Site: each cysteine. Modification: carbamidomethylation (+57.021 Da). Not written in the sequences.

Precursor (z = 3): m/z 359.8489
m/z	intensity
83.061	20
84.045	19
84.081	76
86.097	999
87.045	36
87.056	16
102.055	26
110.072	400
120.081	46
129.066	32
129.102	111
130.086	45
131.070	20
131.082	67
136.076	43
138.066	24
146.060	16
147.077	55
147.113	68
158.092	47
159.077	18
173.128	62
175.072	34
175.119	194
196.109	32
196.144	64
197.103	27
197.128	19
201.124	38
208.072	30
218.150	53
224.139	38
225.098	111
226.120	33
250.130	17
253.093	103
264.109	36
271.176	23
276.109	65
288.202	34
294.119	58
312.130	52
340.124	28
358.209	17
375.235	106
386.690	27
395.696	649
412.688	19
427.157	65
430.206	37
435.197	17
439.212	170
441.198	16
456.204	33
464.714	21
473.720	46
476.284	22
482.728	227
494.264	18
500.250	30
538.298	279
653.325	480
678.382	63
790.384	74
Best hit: LSSHDYSIR (prob. 0.99)
Modified residues: none
Molecular formula: C46H72N14O16
Theoretical neutral mass: 1076.5251 Da
Error: -0.2 ppm
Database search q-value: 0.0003
Species: Segatella baroniae
Measured neutral mass: 1076.525 Da
Peak annotations: y1 (175.119), y2 (288.202), y3 (375.235), y4 (538.298), y5 (653.325), y6 (790.384), y6++ (395.696), y7++ (439.212), y8++ (482.728), b2 (201.124), y1-NH3 (158.092), y2-NH3 (271.176), y3-NH3 (358.209), y6-H2O++ (386.690), y7-H2O++ (430.206), y8-H2O++ (473.720), a2 (173.128), SS-CO internal (147.077), SS internal (175.072), SH-CO internal (197.103), SH internal (225.098), HD internal (253.093), SSH-H2O internal (294.119), SSH internal (312.130), SHD internal (340.124), SSHD internal (427.157), imm(L/I) (86.097), imm(H) (110.072), imm(Y) (136.076)

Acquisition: The sample under study is from Segatella baroniae B14. Experimental condition: strain: B14; material: cells; medium: M2-B. The sample was digested using trypsin. Spectra from Q Exactive HF, fragmentation method HCD.